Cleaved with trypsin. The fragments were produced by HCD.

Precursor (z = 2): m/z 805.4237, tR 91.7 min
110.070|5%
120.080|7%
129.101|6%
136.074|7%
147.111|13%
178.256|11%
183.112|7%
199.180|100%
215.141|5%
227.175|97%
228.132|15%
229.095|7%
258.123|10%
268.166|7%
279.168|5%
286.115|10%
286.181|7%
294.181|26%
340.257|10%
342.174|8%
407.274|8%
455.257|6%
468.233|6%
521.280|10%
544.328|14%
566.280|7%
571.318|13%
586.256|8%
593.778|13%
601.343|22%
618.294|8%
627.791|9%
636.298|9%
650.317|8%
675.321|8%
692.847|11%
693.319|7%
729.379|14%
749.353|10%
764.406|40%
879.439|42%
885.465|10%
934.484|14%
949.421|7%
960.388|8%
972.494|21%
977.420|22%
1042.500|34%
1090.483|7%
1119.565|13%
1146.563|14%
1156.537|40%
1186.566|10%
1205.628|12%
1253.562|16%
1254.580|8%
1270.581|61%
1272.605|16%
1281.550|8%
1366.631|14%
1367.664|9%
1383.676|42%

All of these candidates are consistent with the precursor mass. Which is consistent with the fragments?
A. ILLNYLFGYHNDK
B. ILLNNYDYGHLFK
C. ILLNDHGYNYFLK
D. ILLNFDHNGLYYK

Answer: B (ILLNNYDYGHLFK). Matches (b and y ions) = 6 for A, 12 for B, 6 for C and 6 for D.

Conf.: 99%
Assignments:
110.070 immonium H
120.080 immonium F
129.101 y1-18
136.074 immonium Y
147.111 y1
199.180 a2
227.175 b2
228.132 int LN
294.181 y2
340.257 b3
342.174 int LNN
455.257 int LLNN
544.328 y4
593.778 b10-17^2+
601.343 y5
650.317 b11-17^2+
764.406 y6
879.439 y7
1042.500 y8
1156.537 y9
1186.566 b10-17
1253.562 y10-17
1270.581 y10
1366.631 y11-17
1383.676 y11